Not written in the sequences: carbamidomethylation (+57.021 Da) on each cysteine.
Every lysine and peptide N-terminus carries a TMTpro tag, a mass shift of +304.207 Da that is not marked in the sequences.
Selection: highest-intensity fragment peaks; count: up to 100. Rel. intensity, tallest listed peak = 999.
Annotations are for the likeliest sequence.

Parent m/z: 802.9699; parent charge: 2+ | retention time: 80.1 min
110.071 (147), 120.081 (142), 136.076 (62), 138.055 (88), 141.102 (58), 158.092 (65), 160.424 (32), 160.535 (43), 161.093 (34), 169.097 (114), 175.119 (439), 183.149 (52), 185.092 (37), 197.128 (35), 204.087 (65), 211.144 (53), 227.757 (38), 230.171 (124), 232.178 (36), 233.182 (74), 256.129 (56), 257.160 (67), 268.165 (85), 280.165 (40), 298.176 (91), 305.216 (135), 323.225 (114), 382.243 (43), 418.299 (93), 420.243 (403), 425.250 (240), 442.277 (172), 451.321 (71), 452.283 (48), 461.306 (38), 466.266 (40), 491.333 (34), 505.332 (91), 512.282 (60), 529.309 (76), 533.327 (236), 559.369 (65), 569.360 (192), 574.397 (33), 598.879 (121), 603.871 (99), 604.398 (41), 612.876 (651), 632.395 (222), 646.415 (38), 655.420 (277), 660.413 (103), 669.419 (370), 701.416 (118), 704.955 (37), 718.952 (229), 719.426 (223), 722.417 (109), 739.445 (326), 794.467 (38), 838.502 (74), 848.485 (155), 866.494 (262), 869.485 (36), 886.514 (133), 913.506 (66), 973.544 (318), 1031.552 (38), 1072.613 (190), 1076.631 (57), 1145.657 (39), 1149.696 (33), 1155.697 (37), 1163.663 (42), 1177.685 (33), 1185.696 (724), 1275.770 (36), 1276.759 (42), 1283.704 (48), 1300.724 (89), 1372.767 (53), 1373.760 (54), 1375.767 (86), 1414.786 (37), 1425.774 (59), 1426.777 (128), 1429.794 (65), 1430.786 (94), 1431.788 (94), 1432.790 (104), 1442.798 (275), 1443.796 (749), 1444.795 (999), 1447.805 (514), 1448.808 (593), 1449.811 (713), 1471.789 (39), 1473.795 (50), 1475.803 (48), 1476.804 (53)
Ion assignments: y1 = 175.12; y4 = 442.28; y5 = 529.31; y7 = 739.45; y8 = 886.51; y9 = 973.54; y10 = 1072.61; y11 = 1185.70; b1 = 420.24; b2 = 533.33; b3 = 632.40; b4 = 719.43; b5 = 866.49; b7 = 1076.63; b8 = 1163.66; y1-NH3 = 158.09; y2-NH3 = 257.16; y4-NH3 = 425.25; y5-NH3 = 512.28; y7-NH3 = 722.42; y8-NH3 = 869.49; b4-H2O = 701.42; b5-H2O = 848.49; b8-H2O = 1145.66; a2 = 505.33; a3 = 604.40; a5 = 838.50; int(SPA) = 256.13; int(PAV) = 268.17; int(PLS-H2O) = 280.17; int(PLS) = 298.18; int(PLSPA) = 466.27; imm(F) = 120.08; intact tag = 305.22
Peptide: DLVSFPLSPAVR (confidence 99%)
Modified residues: only the fixed ones | Molecular formula: C68[13C]7H122N16[15N]2O20 | Monoisotopic mass: 1603.9258 Da | Precursor error: -0.4 ppm | Bond coverage: 8 of 11 | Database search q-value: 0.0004 | Protein match: DNA repair protein RAD51 homolog 3 (RAD51C, O43502) | Organism: Homo sapiens | Order taken from the database: P6-L7, P9-V11

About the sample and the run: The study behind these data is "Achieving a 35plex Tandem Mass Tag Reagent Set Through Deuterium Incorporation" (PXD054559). The sample is from Homo sapiens. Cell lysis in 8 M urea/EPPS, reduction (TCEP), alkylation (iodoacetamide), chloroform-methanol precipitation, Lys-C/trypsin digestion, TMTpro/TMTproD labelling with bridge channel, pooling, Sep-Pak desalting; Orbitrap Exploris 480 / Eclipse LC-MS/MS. Sample details: material: cells. Protease used: trypsin. Fragmentation = HCD.